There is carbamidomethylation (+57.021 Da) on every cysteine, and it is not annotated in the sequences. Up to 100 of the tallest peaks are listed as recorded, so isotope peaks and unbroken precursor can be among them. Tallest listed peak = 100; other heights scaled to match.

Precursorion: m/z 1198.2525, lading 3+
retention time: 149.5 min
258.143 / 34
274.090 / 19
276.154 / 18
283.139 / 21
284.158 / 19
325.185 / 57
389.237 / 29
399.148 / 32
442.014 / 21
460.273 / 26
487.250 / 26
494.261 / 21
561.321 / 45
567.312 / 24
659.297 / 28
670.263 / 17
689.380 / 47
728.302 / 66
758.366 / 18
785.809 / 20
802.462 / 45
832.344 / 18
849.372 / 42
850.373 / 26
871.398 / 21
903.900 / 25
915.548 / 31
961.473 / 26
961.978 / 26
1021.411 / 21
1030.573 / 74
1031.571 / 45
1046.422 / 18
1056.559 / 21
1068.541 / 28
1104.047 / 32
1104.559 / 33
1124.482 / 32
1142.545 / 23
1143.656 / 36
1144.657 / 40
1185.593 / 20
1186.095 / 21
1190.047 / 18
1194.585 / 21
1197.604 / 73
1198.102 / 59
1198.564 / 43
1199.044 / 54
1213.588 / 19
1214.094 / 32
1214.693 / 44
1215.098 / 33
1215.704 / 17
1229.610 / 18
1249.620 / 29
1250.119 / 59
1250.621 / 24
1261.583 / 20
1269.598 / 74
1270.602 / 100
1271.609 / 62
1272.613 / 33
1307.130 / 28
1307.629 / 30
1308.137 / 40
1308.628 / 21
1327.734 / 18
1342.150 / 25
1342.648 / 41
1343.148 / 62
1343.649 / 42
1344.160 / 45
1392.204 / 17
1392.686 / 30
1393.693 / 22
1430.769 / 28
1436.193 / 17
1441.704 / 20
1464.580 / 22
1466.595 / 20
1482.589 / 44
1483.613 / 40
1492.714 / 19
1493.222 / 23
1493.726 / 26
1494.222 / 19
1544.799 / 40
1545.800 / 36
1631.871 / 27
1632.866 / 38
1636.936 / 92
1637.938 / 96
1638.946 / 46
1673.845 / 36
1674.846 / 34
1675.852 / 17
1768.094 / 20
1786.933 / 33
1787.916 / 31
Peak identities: 276.15 [y(2)] | 389.24 [y(3)] | 460.27 [y(4)] | 561.32 [y(5)] | 689.38 [y(6)] | 802.46 [y(7)] | 915.55 [y(8)] | 1030.57 [y(9)] | 1143.66 [y(10)] | 1214.69 [y(11)] | 1430.77 [y(13)] | 1544.80 [y(14)] | 1673.85 [y(15)] | 1786.93 [y(16)] | 849.37 [b(8)] | 1021.41 [b(10)] | 258.14 [y(2)-H2O] | 832.34 [b(8)-NH3] | 283.14 [internal-APN] | 325.19 [internal-PNI] | 567.31 [internal-PNILE] | 850.37 [b(8) iso1] | 1031.57 [y(9) iso1] | 1144.66 [y(10) iso1] | 1215.70 [y(11) iso1] | 1545.80 [y(14) iso1] | 1674.85 [y(15) iso1] | 1675.85 [y(15) iso2]
Proposed peptide: YGQDATNVGDEGGFAPNILENSEALDLLQTAIEK, probability 99%
Mods: none
Chemical formula: C155H242N40O58
Calculated monoisotopic mass: 3591.7217 Da
Error: +3.9 ppm
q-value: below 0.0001
From protein: phosphopyruvate hydratase (ENO2, A0A671TFP6)
Species: Sparus aurata
Precursor neutral mass: 3591.736 Da
Order not shown by the fragments: Y1-V8, G9-D10, E11-I18, S22-E23, E33-K34

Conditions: The sample under study is from Sparus aurata. Conditions of this sample: material: skin mucus; treatment: hypoxia. The peptides result from digestion with trypsin. Acquisition was done on Q Exactive.